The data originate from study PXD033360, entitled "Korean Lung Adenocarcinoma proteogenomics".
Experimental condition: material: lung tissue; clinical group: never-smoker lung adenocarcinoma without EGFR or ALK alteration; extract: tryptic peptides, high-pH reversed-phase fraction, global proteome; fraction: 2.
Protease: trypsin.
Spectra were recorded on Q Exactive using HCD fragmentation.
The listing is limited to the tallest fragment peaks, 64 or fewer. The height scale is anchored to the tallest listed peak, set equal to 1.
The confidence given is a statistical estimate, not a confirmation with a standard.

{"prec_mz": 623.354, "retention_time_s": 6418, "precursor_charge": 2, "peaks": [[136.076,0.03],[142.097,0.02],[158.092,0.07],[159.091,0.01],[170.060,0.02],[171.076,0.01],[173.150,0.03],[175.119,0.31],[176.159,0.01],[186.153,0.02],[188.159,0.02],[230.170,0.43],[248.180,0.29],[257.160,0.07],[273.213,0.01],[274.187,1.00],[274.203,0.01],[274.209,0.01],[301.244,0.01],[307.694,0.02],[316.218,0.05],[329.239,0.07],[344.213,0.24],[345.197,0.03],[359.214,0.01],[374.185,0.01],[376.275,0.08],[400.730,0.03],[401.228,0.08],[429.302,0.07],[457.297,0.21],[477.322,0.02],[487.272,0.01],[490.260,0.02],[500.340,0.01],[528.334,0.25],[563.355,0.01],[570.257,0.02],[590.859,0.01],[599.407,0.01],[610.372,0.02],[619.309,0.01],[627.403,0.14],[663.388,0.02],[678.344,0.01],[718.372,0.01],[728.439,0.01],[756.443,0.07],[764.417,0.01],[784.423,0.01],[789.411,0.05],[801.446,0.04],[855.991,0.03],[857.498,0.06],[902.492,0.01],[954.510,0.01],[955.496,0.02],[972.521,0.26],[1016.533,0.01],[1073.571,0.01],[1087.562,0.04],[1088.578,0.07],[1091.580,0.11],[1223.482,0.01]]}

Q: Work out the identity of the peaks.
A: 175.119 y1, 274.187 y2, 490.260 y4, 619.309 y5, 718.372 y6, 789.411 y7, 902.492 y8, 344.213 b1, 457.297 b2, 528.334 b3, 627.403 b4, 756.443 b5, 857.498 b6, 972.521 b7, 158.092 y1-NH3, 257.160 y2-NH3, 610.372 b4-NH3, 954.510 b7-H2O, 955.496 b7-NH3, 316.218 a1, 429.302 a2, 500.340 a3, 599.407 a4, 230.170 cleaved tag

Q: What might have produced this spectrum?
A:
1) [+229.1629]-NIAVETDVR (0.99)